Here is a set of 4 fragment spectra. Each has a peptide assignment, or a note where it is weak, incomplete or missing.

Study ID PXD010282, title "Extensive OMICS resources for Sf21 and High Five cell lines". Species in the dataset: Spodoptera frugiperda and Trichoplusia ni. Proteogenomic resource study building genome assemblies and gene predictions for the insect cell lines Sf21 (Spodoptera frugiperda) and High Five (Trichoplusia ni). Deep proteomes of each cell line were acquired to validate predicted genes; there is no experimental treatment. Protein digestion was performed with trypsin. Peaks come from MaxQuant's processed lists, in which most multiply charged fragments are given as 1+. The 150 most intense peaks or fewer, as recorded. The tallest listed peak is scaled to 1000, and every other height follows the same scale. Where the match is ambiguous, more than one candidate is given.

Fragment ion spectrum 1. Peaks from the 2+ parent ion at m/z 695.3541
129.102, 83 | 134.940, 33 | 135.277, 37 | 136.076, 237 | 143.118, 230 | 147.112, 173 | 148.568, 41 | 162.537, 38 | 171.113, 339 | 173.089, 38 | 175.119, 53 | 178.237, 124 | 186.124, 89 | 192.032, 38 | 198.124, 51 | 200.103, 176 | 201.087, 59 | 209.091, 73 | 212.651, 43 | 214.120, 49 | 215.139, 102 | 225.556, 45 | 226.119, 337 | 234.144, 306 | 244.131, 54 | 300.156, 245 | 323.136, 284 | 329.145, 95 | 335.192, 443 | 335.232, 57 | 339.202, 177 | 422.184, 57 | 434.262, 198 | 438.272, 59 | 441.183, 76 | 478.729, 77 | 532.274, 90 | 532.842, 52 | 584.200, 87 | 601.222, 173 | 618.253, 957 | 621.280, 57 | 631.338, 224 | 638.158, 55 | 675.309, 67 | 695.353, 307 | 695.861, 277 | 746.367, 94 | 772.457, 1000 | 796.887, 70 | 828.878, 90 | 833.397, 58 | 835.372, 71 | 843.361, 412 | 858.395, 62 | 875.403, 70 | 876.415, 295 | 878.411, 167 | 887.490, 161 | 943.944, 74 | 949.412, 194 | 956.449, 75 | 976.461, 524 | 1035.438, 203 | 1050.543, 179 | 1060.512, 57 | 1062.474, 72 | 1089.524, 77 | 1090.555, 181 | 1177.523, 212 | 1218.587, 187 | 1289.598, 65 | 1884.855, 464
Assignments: -
Candidates: unknown

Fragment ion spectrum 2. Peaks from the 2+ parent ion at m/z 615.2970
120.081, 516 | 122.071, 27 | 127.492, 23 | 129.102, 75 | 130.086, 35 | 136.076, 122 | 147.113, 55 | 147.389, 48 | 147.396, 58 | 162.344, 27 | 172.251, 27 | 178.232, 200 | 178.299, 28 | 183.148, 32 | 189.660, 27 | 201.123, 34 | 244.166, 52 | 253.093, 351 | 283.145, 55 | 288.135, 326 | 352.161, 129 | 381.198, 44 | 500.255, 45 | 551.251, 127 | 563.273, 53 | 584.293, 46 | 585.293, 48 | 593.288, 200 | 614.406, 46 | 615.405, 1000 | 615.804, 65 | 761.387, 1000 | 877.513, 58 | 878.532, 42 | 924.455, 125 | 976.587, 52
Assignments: -
Candidates: no reliable match

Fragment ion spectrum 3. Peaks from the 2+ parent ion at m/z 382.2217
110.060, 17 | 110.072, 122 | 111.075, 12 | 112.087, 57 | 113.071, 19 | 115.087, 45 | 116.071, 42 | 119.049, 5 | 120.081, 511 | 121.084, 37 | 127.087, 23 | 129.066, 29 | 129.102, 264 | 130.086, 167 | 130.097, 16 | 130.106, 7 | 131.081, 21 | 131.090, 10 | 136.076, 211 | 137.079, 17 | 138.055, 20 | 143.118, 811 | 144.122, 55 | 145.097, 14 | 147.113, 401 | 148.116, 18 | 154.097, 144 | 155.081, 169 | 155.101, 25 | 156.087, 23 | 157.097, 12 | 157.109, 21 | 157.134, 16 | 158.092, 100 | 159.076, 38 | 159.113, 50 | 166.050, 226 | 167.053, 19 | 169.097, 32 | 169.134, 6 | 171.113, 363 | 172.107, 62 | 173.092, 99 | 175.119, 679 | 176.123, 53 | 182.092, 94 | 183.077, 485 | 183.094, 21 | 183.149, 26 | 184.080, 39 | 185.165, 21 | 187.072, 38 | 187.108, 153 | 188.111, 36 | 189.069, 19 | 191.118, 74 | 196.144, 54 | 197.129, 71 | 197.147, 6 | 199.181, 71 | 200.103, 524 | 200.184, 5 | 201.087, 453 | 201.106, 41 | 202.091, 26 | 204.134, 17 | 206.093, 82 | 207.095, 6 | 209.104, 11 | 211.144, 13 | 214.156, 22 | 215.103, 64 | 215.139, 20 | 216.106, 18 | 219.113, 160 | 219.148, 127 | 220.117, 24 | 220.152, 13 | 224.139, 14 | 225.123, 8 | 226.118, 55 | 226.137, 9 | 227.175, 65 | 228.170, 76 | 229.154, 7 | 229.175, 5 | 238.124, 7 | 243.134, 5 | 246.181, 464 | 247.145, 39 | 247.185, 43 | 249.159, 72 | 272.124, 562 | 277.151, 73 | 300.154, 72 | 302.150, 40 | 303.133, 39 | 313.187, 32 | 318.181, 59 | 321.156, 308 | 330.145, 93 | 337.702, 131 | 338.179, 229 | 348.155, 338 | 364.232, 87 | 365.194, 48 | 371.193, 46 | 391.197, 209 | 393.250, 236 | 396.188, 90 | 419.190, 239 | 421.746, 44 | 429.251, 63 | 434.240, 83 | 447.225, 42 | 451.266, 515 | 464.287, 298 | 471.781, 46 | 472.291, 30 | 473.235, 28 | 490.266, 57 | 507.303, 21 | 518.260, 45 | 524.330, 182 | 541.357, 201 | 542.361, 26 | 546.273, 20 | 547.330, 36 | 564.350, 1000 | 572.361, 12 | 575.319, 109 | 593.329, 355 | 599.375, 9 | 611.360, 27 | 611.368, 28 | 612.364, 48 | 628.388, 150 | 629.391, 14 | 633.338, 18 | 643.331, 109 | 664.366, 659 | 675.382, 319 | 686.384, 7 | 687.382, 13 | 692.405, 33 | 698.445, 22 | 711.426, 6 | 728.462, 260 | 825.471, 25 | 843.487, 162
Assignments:
  120.081 imm. F
  121.084 imm. F 13C
  129.102 y1-18
  130.086 y1-17
  130.106 y1-18 13C
  143.118 a2
  144.122 a2 13C
  147.113 y1
  148.116 y1 13C
  171.113 b2
  228.170 y2-18
  229.154 y2-17
  229.175 y2-18 13C
  246.181 y2
  247.185 y2 13C
  272.124 internal-AEA
  300.154 b3
  318.181 internal-AFV
  330.145 internal-EAF-18
  348.155 internal-EAF
  371.193 b4
  393.250 y3
  419.190 internal-AEAF
  447.225 internal-EAFV
  464.287 y4
  490.266 a5
  518.260 b5
  575.319 y5-18
  593.329 y5
  664.366 y6
Candidates:
  VAEAFVK [fairly confident, 95%]
PTMs: none
Theoretical neutral mass: 762.4276 Da
Precursor error: +1.6 ppm

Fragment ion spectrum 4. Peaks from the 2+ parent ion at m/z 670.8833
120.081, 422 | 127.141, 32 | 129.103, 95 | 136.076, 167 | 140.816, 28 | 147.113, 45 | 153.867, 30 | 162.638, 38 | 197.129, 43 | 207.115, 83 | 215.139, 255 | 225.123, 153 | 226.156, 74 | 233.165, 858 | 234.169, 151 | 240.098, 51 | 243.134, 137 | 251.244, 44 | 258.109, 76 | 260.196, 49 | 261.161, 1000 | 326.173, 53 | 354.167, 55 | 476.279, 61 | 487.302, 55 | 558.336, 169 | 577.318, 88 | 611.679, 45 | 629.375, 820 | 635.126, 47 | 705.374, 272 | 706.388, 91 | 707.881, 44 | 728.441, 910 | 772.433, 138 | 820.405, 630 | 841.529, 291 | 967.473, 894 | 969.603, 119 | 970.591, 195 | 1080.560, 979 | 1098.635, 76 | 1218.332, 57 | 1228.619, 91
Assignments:
  215.139 a2
  225.123 b2-18
  243.134 b2
  354.167 b3-18
  487.302 y4
  558.336 y5
  629.375 y6
  728.441 y7
  841.529 y8
  969.603 y9
  1098.635 y10
Candidates:
  ELEQLVAALQAR [fairly confident, 95%]
PTMs: none
Theoretical neutral mass: 1339.7460 Da
Precursor error: +4.5 ppm